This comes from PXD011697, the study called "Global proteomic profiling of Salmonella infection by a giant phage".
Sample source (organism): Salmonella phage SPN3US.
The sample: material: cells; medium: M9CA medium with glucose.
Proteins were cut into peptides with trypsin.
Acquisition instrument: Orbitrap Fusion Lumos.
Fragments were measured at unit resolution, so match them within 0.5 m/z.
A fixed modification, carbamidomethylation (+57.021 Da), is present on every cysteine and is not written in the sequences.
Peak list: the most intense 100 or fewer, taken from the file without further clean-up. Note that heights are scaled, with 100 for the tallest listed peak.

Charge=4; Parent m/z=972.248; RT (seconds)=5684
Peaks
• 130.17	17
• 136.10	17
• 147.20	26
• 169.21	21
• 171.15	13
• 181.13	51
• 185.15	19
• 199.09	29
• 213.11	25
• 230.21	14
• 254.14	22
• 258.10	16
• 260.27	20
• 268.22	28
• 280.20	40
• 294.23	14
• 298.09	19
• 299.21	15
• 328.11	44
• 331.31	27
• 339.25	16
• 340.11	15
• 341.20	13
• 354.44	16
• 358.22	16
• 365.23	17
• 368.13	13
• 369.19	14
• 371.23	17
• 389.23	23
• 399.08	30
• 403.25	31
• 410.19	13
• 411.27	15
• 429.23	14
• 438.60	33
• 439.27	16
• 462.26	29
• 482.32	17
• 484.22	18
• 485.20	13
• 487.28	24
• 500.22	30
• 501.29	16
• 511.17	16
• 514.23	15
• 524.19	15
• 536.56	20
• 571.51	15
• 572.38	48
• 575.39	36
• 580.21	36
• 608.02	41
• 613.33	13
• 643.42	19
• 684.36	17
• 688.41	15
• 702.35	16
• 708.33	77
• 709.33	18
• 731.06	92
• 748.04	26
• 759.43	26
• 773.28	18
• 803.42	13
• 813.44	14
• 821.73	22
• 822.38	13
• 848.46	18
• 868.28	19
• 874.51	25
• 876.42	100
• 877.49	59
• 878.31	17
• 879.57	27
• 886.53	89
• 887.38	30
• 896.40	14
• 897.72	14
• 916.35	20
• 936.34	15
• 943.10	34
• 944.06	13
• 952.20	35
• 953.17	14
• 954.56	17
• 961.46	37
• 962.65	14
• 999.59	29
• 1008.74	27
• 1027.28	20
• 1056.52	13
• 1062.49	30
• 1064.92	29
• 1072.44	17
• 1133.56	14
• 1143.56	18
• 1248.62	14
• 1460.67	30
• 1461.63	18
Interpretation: RPNPDQPAPVAAATQQEMILPTVPDDATSDAIIMAIK (confidence 0.99)
Chemical formula: C168H277N45O56S2; Bonds covered: 28 of 36; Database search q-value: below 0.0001; Taxon: Salmonella phage; Order not fixed by the main ion series: R1-P2, P4-D5, T14-E17, P21-V23, P24-D25
Assignments: 147.20 is y1; 254.14 is b2; 260.27 is y2; 331.31 is y3; 368.13 is b3; 403.25 is b7++; 438.60 is b8++; 462.26 is y4; 487.28 is b9++; 572.38 is b11++; 575.39 is y5; 580.21 is b5; 608.02 is b12++; 643.42 is b13++; 688.41 is y6; 708.33 is b6; 709.33 is b6 isotope; 731.06 is y14++; 759.43 is y7; 874.51 is y8; 876.42 is b8; 877.49 is b8 isotope; 879.57 is y17++; 886.53 is b17++; 943.10 is b18-H2O++; 952.20 is b18++; 961.46 is y9; 962.65 is y9 isotope; 999.59 is b19-H2O++; 1008.74 is b19++; 1062.49 is y10; 1064.92 is b20++; 1072.44 is b10; 1133.56 is y11; 1143.56 is b11; 1248.62 is y12; 1460.67 is y14; 1461.63 is y14 isotope